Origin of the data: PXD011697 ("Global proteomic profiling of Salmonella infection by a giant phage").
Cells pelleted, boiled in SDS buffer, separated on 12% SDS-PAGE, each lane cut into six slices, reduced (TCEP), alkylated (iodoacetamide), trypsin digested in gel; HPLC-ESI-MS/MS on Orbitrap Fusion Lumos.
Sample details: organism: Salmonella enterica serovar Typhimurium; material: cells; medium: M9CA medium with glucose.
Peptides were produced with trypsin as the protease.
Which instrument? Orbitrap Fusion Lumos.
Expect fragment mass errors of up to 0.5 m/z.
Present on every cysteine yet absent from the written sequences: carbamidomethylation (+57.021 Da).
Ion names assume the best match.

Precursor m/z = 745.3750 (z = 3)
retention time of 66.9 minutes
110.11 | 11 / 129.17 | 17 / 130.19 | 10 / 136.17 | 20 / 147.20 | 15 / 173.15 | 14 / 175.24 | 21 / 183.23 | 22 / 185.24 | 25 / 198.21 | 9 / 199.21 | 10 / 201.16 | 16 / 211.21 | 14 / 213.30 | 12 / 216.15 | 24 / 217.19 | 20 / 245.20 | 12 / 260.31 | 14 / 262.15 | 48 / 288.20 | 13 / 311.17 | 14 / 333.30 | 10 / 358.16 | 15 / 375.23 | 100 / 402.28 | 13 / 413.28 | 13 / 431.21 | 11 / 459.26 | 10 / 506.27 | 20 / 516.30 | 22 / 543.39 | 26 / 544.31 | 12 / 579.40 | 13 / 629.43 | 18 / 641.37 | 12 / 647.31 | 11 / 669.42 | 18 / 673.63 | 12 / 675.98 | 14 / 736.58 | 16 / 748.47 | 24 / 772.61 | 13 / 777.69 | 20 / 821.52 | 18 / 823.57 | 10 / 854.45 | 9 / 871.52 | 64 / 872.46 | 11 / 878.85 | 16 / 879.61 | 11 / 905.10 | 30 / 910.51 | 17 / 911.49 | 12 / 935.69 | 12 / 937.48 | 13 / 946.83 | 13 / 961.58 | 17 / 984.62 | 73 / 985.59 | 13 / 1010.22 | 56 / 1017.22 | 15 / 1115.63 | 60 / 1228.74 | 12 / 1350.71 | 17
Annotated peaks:
* 110.11 = imm(H)
* 136.17 = imm(Y)
* 175.24 = y1
* 198.21 = b2-H2O
* 199.21 = b2-NH3
* 216.15 = b2
* 288.20 = y2
* 629.43 = y5-H2O
* 647.31 = y5
* 675.98 = y12^2
* 748.47 = y6
* 823.57 = y15^2
* 905.10 = y16^2
* 961.58 = y17^2
* 1010.22 = y18^2
* 1350.71 = y12
What it could be: {"TNPLYTGHPFGTTVTEETLR": 0.99}
Chemical formula: C99H152N26O33
Calculated monoisotopic mass: 2233.1015 Da
Matched intensity: 24%
Cleavages seen: 9 of 19
Observed mass: 2233.103 Da
Order not fixed by the main ion series: T1-N2, T6-H8, P9-V14, E16-T18